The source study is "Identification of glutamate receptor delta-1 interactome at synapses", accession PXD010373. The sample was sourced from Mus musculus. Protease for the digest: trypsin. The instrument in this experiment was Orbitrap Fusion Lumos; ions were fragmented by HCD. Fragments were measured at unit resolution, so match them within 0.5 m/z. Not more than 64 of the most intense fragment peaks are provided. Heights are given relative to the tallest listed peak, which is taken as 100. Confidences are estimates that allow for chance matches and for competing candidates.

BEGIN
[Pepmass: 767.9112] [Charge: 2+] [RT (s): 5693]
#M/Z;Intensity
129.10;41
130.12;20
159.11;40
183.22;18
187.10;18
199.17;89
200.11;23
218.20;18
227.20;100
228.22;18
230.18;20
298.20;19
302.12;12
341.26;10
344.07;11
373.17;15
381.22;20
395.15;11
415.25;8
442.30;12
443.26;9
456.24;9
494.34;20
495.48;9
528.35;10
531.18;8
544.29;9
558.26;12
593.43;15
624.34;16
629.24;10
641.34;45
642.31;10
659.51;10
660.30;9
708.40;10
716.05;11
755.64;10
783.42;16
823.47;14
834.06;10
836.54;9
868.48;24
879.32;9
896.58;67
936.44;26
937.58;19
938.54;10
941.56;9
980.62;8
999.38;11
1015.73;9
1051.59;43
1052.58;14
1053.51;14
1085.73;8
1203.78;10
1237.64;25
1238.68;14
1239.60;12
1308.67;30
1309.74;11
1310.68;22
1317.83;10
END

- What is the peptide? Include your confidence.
  - LLAWDLDDVLYAK, probability 0.99

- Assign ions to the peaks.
  - 227.20: b(2)+
- 199.17: a(2)+
- 1051.59: y(9)+
- 129.10: y(1)-H2O+
- 159.11: W immonium
- 1308.67: y(11)+
- 936.44: y(8)+
- 1237.64: y(10)+
- 494.34: y(4)+
- 381.22: y(3)+
- 937.58: y(8)+ isotope
- 298.20: b(3)+
- 218.20: y(2)+
- 593.43: y(5)+
- 823.47: y(7)+
- 1052.58: y(9)+ isotope
- 1238.68: y(10)+ isotope
- 1309.74: y(11)+ isotope
- 708.40: y(6)+
- 1317.83: b(11)+
- 456.24: a(4)+
- 495.48: y(4)+ isotope

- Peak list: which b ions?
  b2, b3 and b11.

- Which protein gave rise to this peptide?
  Galactose-3-O-sulfotransferase 3 (Gal3st3, P61315), residues 254 to 266.

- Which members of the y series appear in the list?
  y2, y3, y4, y5, y6, y7, y8, y9, y10 and y11.